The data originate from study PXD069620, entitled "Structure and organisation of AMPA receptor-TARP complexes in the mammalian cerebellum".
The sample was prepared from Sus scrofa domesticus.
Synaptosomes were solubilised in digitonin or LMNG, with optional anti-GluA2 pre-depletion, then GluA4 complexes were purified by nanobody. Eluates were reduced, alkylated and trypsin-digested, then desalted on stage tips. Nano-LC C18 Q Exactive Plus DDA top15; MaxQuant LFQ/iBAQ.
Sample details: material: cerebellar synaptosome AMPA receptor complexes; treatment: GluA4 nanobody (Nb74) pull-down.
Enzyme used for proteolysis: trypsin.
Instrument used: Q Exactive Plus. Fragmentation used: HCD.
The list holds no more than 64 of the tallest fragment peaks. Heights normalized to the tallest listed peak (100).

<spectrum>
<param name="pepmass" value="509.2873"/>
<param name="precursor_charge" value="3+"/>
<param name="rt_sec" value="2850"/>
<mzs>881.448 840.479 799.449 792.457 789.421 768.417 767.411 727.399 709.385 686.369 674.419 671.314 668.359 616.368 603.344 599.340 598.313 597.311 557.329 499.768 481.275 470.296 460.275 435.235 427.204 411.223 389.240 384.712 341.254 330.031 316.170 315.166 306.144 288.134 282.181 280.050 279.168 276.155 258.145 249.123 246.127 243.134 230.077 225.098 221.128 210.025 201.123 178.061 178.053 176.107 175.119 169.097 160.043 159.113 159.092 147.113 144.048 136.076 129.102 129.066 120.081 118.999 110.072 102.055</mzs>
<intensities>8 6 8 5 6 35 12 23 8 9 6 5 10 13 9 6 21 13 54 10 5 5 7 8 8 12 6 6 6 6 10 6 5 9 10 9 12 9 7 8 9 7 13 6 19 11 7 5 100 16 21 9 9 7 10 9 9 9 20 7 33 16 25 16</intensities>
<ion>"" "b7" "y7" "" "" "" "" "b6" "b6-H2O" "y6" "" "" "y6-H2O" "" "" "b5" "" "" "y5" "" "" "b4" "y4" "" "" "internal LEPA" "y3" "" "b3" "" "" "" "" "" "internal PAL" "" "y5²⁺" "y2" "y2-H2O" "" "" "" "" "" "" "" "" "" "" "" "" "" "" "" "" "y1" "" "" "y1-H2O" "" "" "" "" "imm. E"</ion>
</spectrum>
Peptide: KVIEEQLEPALEK
Confidence: high, 99%
Theoretical neutral mass: 1524.8399 Da; Explained intensity: 30%; Cleavages seen: 10 of 12; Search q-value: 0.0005